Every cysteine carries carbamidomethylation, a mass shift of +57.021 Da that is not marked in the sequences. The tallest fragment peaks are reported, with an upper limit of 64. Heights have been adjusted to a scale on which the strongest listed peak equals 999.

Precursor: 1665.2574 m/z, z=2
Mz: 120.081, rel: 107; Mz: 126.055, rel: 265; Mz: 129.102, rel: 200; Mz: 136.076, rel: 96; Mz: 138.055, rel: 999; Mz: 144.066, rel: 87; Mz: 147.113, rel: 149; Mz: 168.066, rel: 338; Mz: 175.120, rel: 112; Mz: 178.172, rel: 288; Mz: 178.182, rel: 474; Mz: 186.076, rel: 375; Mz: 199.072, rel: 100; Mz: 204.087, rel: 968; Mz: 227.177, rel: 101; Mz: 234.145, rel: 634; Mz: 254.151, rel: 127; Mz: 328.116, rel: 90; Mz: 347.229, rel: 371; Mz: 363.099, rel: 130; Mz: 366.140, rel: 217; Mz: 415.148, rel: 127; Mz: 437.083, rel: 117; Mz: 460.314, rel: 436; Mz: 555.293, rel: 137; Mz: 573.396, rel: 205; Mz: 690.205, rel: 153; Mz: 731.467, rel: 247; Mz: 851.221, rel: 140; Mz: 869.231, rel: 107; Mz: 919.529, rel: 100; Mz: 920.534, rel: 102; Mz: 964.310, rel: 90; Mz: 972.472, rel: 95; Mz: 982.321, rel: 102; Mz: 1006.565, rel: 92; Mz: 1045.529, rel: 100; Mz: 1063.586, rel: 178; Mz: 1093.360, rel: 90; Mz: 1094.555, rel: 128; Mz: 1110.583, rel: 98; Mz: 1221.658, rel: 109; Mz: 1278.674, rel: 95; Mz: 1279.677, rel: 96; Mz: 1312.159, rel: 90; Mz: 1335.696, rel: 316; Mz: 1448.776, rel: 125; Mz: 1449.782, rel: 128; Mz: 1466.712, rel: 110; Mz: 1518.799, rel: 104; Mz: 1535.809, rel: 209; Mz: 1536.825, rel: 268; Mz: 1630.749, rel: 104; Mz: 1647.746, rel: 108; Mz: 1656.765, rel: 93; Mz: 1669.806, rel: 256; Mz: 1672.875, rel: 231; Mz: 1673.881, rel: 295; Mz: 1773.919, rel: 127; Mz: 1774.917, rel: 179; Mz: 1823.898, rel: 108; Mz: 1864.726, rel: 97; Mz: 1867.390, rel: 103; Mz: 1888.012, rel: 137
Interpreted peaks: no ion series assigned
Peptide matches: unknown

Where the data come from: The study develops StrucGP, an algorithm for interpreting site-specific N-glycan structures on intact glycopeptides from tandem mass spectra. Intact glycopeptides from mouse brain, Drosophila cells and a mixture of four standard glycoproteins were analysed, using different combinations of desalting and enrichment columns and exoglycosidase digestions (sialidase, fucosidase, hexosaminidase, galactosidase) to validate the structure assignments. Digestion protease: trypsin. Spectra were recorded on Orbitrap Fusion Lumos using HCD fragmentation.